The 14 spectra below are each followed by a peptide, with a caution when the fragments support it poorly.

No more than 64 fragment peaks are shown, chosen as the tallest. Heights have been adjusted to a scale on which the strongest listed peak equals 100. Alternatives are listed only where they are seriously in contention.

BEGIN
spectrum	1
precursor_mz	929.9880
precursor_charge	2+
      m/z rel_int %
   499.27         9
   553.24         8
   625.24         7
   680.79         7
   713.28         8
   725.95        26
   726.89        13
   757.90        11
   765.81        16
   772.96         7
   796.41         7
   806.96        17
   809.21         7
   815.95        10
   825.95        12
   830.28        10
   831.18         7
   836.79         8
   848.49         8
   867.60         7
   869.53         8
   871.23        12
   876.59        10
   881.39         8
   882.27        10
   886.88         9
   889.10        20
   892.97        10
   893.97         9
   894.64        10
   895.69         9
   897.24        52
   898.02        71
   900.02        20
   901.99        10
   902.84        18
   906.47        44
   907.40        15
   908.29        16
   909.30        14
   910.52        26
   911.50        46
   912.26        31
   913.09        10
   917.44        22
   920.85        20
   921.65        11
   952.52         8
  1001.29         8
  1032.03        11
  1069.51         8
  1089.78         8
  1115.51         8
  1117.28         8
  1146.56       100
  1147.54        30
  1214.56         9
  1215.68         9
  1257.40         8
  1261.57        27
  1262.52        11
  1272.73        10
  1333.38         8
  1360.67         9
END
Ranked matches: {"AQEAVVN(deam)GRPFSENLVK": "95%"}
Modifications: deamidation on N7; Intensity explained: 23%; Source protein: F-ATPase gamma subunit (KP509_22G059100, A0A8T2S5K9); Order not shown by the fragments: Q2-V5, R9-K17
Assignments:
499.27,b5
680.79,y12^2
713.28,b7
894.64,y16^2
920.85,parent-18^2
1089.78,y9
1146.56,y10
1147.54,y10 M+1
1261.57,y11
1262.52,y11 M+1
1360.67,y12

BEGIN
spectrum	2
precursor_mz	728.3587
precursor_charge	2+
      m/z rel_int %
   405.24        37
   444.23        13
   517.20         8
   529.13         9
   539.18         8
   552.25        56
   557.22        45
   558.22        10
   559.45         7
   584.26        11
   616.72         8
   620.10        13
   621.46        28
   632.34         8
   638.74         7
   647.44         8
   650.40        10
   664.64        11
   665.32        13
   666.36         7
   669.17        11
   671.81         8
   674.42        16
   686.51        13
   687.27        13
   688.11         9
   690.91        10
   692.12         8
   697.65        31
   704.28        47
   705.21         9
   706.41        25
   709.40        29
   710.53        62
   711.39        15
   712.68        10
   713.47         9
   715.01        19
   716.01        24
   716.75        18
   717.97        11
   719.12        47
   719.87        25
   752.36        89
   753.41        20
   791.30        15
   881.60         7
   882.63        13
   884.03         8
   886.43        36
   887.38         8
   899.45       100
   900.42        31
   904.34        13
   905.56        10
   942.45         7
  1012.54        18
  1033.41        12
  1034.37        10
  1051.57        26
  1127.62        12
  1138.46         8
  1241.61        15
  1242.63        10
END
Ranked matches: {"DVNDLFSIFSNGK": "99%"}
Modifications: none; Intensity explained: 60%; Source protein: Glycine cleavage system P protein (KP509_33G048300, A0A8T2QQG9); Order not shown by the fragments: D1-V2, N11-K13
Assignments:
405.24,y4
444.23,b4
539.18,b5-18
552.25,y5
557.22,b5
558.22,b5 M+1
621.46,y11^2
665.32,y6
666.36,y6 M+1
687.27,b6-17
704.28,b6
705.21,b6 M+1
719.12,parent-18^2
752.36,y7
753.41,y7 M+1
791.30,b7
886.43,b8-18
899.45,y8
900.42,y8 M+1
904.34,b8
1012.54,y9
1033.41,b9-18
1034.37,b9-18 M+1
1051.57,b9
1127.62,y10
1138.46,b10
1241.61,y11
1242.63,y11 M+1

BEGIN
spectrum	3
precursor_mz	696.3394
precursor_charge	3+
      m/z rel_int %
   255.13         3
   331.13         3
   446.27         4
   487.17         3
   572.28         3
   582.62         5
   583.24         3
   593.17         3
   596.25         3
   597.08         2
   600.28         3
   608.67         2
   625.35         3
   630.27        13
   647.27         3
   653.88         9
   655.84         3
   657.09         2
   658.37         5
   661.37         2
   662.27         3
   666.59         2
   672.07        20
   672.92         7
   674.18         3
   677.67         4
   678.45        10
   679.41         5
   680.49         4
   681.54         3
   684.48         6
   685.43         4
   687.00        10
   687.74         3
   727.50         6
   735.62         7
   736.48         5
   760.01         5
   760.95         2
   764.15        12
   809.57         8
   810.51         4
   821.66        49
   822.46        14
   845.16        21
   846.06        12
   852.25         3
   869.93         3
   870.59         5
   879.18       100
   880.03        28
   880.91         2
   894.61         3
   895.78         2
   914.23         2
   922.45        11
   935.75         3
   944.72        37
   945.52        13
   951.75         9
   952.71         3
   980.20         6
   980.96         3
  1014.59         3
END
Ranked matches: {"AGAMDN(deam)GDGIAVGWLGHAVFK": "65%"}
Assignments:
331.13,b4
630.27,y18^3
653.88,y19^3
658.37,y6
764.15,y15^2
821.66,y16^2
879.18,y17^2
944.72,y18^2
980.20,y19^2
1014.59,y9

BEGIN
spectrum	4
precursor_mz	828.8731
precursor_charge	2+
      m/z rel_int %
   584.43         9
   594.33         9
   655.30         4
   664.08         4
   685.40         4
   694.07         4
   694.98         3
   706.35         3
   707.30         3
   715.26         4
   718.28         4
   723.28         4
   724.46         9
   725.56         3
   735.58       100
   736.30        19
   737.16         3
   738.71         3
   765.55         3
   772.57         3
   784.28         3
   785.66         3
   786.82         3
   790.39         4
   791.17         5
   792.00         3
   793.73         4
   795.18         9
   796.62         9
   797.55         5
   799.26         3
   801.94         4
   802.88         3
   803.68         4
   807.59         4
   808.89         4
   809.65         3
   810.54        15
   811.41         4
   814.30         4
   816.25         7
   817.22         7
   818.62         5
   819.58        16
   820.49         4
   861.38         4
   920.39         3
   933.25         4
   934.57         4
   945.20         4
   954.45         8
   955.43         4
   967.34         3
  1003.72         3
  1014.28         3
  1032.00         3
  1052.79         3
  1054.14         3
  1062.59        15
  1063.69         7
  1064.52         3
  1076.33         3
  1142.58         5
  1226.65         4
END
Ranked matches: {"GEPM(ox)YPVAAGTEFDR isolated at M+1": "35%"}
Assignments:
594.33,b5
706.35,y6-18
724.46,y6
725.56,y6 M+1
735.58,y13^2
790.39,b7
795.18,y7
819.58,parent-18^2
861.38,b8
1062.59,y10
1063.69,y10 M+1

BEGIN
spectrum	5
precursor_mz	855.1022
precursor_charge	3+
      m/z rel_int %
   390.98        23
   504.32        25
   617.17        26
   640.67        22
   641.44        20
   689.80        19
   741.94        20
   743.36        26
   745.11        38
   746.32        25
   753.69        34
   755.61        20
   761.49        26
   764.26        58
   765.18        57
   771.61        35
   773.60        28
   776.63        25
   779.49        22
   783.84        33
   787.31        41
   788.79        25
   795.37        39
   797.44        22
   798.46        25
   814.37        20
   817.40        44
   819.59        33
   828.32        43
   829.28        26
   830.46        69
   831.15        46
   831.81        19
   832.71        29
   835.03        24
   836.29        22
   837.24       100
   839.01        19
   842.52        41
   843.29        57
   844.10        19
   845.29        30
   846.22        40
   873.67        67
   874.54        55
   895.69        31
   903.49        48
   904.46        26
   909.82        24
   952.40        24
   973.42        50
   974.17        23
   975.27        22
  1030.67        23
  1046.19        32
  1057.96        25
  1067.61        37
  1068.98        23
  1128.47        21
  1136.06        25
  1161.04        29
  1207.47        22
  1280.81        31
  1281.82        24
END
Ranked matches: {"NEFLIQASPSDPENFPFVVLGNK isolated at M+1": "85%"}
Modifications: none; Intensity explained: 20%; Source protein: Ras-related protein Rab7 (KP509_37G036700, A0A8T2Q894); Order not shown by the fragments: N1-L4, A7-S8, P9-F15, F17-K23
Assignments:
504.32,b4
617.17,b5
776.63,y7
798.46,b7-18
830.46,y15^2
845.29,b15^2
873.67,y8
903.49,b8
904.46,b8 M+1
909.82,y17^2
973.42,y18^2

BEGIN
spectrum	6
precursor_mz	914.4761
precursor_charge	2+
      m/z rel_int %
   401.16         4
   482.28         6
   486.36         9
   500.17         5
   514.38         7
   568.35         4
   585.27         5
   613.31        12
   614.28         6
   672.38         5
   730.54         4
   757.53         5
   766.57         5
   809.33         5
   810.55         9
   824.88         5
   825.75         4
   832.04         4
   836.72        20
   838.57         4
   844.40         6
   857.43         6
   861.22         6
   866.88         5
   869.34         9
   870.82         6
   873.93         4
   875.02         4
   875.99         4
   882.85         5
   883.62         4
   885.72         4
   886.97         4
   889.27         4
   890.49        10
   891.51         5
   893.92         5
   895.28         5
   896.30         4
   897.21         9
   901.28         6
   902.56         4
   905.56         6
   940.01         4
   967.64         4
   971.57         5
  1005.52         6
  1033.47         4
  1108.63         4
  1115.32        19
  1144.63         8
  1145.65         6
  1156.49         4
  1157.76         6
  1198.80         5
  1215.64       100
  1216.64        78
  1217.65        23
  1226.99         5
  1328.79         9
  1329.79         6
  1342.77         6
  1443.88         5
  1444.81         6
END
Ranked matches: {"VN(deam)GIDIPLDAFGEPLEK": "60%"}
Assignments:
482.28,b5-18
486.36,y4
500.17,b5
585.27,a6
613.31,b6
614.28,b6 M+1
672.38,y6
890.49,y8
891.51,y8 M+1
905.56,parent-18^2
1005.52,y9
1215.64,y11
1216.64,y11 M+1
1328.79,y12
1329.79,y12 M+1
1342.77,b13
1443.88,y13

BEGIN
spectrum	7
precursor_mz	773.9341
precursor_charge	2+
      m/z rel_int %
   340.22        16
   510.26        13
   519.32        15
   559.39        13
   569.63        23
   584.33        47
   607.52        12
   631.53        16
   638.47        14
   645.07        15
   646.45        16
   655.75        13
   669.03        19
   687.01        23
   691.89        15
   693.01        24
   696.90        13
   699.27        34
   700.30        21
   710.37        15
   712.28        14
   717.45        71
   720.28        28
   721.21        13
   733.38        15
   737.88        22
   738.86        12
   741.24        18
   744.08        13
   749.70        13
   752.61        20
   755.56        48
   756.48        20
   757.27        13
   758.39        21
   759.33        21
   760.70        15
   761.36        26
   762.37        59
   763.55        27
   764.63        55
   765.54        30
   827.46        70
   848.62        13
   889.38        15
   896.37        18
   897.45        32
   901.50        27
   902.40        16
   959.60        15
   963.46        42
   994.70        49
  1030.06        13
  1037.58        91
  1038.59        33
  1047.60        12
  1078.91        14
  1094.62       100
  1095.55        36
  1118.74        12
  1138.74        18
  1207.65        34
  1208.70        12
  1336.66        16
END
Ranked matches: {"LPELGPIGAN(deam)GLAAPR": "99%"}
Modifications: deamidation on N10; Intensity explained: 45%; Source protein: homogentisate 1,2-dioxygenase (KP509_01G064800, A0A8T2VH88); Order not shown by the fragments: P6-I7, G8-A9, G11-R16
Assignments:
340.22,b3
510.26,b5
519.32,y11^2
584.33,y6
669.03,y14^2
699.27,y7
717.45,y15^2
720.28,b7
721.21,b7 M+1
764.63,parent-18^2
827.46,y9
963.46,b10
1037.58,y11
1038.59,y11 M+1
1094.62,y12
1095.55,y12 M+1
1207.65,y13
1208.70,y13 M+1
1336.66,y14

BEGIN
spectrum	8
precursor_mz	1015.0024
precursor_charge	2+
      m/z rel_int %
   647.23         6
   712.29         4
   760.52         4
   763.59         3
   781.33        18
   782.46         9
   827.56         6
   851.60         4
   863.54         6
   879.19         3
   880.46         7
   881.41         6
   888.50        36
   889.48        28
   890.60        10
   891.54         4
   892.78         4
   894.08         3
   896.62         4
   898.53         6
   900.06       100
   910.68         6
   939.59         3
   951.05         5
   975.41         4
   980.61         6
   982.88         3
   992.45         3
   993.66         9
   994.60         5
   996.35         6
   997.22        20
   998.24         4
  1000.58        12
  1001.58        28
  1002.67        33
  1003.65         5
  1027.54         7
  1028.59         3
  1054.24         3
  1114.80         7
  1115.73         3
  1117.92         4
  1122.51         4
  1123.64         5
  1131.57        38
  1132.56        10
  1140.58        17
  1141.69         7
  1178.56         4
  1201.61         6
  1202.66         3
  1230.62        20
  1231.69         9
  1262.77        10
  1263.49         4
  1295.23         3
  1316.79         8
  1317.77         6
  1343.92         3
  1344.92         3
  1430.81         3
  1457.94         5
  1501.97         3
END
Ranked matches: {"ETPEN(deam)NLVIEELEETLR": "85%", "ETPENN(deam)LVIEELEETLR": "15%"}
Modifications: deamidation on N5; Intensity explained: 48%; Source protein: CBM20 domain-containing protein (KP509_33G059200, A0A8T2QRB7); Order not shown by the fragments: E1-T2, P3-L7, I9-E10, E13-R17
Assignments, assuming the first:
647.23,y5
760.52,y6
781.33,b7-18
880.46,b8-18
898.53,b8
900.06,y15^2
993.66,b9-18
1000.58,y8-18
1001.58,y8-17
1122.51,b10-18
1123.64,b10-17
1131.57,y9
1132.56,y9 M+1
1140.58,b10
1141.69,b10 M+1
1230.62,y10
1231.69,y10 M+1

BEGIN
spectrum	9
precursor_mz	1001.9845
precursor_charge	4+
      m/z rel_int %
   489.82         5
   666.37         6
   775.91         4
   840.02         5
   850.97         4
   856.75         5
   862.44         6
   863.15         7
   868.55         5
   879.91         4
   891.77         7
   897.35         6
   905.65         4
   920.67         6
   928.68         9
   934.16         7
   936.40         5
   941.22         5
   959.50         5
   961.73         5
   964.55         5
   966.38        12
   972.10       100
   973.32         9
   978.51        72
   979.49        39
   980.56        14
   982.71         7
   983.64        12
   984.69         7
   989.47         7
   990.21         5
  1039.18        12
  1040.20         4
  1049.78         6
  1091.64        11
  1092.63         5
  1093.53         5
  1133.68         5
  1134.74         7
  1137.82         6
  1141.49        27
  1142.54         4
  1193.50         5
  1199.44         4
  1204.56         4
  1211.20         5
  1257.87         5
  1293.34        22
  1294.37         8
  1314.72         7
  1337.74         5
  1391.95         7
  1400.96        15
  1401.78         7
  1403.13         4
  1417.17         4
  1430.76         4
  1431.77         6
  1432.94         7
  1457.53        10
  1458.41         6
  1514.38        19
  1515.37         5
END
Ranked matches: {"FIHVSTDEVYGETEADAIVGN(deam)HEASQLLPTNPYSATK": "60%", "FIHVSTDEVYGETEADAIVGNHEASQLLPTNPYSATK isolated at M+1": "15%", "FIHVSTDEVYGETEADAIVGNHEASQ(deam)LLPTNPYSATK": "10%"}
Assignments, assuming the first:
666.37,y6
966.38,b27-18^3
972.10,b27^3
978.51,y9
979.49,y9 M+1
989.47,b18^2
1039.18,b19^2
1091.64,y10
1092.63,y10 M+1
1141.49,y32^3
1193.50,b22^2
1204.56,y11
1293.34,b24^2
1400.96,b26^2
1457.53,b27^2
1514.38,b28^2

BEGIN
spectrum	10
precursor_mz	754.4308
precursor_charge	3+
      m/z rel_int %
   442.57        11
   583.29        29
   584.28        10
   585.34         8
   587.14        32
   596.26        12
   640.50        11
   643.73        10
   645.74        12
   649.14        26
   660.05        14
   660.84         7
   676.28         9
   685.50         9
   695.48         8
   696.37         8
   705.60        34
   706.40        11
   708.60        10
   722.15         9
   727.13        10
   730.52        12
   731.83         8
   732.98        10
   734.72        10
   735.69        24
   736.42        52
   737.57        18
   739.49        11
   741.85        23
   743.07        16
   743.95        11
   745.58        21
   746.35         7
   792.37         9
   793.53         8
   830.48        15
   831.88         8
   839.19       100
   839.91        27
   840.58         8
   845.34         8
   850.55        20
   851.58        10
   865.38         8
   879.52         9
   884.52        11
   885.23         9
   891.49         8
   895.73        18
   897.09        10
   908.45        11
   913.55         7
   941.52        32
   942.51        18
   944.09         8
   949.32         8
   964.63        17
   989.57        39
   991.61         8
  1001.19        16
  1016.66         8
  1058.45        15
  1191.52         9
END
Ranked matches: {"LQDLLPGIINQLGPDNLANLK isolated at M+2": "75%"}
Assignments:
583.29,b5
584.28,b5 M+1
649.14,y12^2
660.05,b12^2
696.37,y13-18^2
705.60,y13^2
839.19,y16^2
850.55,b8
884.52,y8
895.73,y17^2
941.52,y9
942.51,y9 M+1
991.61,b19-18^2

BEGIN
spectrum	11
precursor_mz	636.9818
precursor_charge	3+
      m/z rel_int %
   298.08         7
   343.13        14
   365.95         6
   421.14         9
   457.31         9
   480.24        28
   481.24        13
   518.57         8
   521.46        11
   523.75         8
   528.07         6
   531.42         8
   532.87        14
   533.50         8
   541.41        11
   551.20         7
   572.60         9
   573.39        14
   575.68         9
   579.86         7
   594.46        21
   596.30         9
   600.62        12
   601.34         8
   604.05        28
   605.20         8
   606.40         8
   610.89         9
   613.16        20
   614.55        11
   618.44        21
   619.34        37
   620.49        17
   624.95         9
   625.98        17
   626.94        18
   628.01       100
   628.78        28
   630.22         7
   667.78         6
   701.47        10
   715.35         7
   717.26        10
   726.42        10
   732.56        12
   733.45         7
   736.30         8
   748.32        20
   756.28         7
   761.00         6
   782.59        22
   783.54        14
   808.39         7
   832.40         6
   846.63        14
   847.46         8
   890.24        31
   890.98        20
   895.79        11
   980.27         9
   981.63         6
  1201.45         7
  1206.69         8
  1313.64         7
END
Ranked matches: {"KSEVEQPSGEELHNPAR isolated at M+2": "99%"}
Modifications: none; Intensity explained: 21%; Source protein: 26S proteasome non-ATPase regulatory subunit 1 homolog (KP509_24G027100, A0A8T2RTB6); Order not shown by the fragments: E3-V4, P7-L12, P15-R17
Assignments:
298.08,y5^2
343.13,y3
457.31,y4
573.39,b5
594.46,y5
604.05,y11^2
667.78,y12^2
701.47,b6
732.56,y13^2
846.63,y15^2
890.24,y16^2
1206.69,y11
1313.64,b12

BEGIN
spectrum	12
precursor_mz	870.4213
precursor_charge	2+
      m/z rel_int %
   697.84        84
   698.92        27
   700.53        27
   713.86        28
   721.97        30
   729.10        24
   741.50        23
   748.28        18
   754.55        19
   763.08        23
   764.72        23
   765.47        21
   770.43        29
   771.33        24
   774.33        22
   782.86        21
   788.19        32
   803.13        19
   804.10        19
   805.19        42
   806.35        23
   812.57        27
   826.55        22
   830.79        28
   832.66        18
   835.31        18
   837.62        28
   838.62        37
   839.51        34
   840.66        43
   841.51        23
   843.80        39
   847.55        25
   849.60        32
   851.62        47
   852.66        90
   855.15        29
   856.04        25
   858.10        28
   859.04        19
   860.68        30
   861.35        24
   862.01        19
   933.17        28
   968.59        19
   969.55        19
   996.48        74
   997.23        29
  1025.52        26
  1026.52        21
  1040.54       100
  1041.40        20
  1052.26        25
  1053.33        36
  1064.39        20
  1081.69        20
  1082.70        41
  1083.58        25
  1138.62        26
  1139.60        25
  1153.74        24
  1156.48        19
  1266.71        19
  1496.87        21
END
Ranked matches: {"LDDEGALM(ox)YDAAVALR isolated at M+1": "50%"}
Assignments:
860.68,parent-18^2
1025.52,y9
1026.52,y9 M+1
1138.62,y10
1266.71,y12

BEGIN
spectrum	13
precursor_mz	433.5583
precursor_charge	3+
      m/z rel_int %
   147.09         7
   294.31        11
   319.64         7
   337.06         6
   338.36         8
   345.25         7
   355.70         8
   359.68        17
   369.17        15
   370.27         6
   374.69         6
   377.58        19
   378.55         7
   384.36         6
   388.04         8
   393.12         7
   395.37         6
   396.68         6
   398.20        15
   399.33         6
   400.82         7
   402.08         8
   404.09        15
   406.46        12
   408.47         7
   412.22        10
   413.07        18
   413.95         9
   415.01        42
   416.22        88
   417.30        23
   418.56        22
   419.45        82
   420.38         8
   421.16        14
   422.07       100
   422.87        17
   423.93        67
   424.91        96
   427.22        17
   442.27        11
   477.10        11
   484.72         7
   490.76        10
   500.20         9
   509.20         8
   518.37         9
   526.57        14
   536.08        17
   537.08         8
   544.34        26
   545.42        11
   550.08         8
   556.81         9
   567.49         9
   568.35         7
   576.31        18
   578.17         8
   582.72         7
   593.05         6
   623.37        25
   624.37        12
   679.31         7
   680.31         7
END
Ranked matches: {"HLEENMQAVVK isolated at M+1": "99%"}
Modifications: none; Intensity explained: 26%; Order not shown by the fragments: H1-E4
Assignments:
147.09,y1
338.36,y6^2
345.25,y3
377.58,b6^2
395.37,y7^2
398.20,y4-18
416.22,y4
417.30,y4 M+1
477.10,b8^2
509.20,b4
544.34,y5
545.42,y5 M+1
576.31,b10^2
623.37,b5
624.37,b5 M+1

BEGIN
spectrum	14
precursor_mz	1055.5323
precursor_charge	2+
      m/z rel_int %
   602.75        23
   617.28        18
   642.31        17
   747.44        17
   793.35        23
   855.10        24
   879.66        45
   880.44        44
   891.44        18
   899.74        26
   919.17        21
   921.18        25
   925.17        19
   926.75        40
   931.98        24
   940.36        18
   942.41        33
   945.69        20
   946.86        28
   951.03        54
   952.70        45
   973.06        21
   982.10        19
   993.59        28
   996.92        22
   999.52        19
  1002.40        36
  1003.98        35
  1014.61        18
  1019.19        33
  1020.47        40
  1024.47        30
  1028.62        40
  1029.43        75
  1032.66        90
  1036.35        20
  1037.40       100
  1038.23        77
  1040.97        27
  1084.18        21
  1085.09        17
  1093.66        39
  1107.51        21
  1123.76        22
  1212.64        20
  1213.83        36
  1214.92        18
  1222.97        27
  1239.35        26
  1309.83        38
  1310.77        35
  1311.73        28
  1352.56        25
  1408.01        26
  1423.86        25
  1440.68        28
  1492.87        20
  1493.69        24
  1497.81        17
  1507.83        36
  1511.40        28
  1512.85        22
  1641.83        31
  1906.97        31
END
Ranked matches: {"AGQVLEAMSETLYVIDGGAGK isolated at M+1": "90%"}
Modifications: none; Intensity explained: 16%; Source protein: Fructose-bisphosphate aldolase (KP509_17G023200, A0A8T2SSS3); Order not shown by the fragments: A1-A7, T11-L12, Y13-V14, I15-K21
Assignments:
617.28,y7
879.66,y9
999.52,b10-17
1093.66,y11
1212.64,b12-18
1222.97,y12
1309.83,y13
1310.77,y13 M+1
1423.86,y14-17
1440.68,y14
1492.87,b14

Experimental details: The sample is from Ceratopteris richardii. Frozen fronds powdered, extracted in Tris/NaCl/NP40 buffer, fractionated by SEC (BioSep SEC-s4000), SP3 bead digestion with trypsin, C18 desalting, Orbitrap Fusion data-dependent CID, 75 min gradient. enzyme=trypsin. Instrument | Orbitrap Fusion. MS2 resolution: low (0.5 m/z tolerance).